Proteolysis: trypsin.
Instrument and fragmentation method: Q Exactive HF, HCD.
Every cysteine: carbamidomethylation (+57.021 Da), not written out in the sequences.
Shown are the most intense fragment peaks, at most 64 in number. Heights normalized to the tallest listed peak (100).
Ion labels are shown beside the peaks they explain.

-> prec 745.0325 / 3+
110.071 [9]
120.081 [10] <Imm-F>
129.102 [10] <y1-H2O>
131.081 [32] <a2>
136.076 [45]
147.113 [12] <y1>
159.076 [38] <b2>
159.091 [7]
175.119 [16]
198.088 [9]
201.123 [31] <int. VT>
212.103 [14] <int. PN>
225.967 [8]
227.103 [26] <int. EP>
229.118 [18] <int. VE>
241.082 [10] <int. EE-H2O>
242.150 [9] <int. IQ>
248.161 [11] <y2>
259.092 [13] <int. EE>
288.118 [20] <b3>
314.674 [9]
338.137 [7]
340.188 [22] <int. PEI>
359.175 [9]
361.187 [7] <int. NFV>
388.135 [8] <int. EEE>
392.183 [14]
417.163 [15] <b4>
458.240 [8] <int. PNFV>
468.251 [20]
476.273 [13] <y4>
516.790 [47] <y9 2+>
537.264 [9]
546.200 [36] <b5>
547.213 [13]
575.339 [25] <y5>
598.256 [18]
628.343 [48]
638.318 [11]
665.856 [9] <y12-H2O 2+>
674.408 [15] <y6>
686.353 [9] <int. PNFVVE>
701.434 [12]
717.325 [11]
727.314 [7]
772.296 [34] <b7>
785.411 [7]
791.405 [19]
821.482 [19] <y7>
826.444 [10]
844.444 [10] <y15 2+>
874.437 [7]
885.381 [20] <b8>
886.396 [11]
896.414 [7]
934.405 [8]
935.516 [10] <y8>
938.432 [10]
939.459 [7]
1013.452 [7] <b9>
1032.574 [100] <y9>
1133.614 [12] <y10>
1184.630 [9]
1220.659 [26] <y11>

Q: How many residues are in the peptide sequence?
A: Its length is 20 residues.

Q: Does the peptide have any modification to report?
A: Modifications to report: none.

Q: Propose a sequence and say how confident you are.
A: SAEEEPEIQSTPNFVVEVTK, 99%